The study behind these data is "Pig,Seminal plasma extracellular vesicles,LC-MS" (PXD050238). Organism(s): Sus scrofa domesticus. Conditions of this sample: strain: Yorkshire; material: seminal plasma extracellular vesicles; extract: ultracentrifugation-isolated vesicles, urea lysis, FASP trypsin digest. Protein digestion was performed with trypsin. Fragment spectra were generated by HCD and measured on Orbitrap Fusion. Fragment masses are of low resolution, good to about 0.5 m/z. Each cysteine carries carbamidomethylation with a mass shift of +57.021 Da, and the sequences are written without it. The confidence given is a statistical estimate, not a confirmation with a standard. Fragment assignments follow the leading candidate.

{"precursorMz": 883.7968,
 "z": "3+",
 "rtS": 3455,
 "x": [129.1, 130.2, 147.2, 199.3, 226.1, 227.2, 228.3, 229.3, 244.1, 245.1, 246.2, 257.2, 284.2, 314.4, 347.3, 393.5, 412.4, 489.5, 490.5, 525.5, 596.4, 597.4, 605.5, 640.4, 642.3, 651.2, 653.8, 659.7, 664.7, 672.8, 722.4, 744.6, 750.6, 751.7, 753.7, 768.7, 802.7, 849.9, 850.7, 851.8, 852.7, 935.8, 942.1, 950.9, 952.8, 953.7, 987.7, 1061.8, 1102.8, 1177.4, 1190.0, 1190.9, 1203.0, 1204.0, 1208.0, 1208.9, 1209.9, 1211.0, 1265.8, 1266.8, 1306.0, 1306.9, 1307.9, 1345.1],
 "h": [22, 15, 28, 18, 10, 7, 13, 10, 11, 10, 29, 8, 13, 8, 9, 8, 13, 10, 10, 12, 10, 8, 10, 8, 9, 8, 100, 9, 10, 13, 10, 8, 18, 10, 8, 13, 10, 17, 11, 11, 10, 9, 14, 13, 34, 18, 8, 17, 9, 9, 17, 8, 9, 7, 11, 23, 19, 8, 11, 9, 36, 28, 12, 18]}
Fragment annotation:
147.2 y1
246.2 y2
489.5 y4
750.6 y6
851.8 y7
1208.9 y10
1306.0 y11
849.9 y15++
1177.4 y21++
412.4 b4
768.7 b7
952.8 b9
1208.0 b12
1345.1 b13
950.9 b18++
1203.0 b22++
935.8 b9-NH3
525.5 b5 or b10++
653.8 b6 or y11++
751.7 y6 M+1
953.7 b9 M+1
1209.9 y10 M+1
1306.9 y11 M+1
Possible identities:
#1 KPADLQN(+0.98)LAPGTHPPFITFNNEVK | 55%
#2 KPADLQ(+0.98)NLAPGTHPPFITFNNEVK | 35%
Protein's organism: Sus scrofa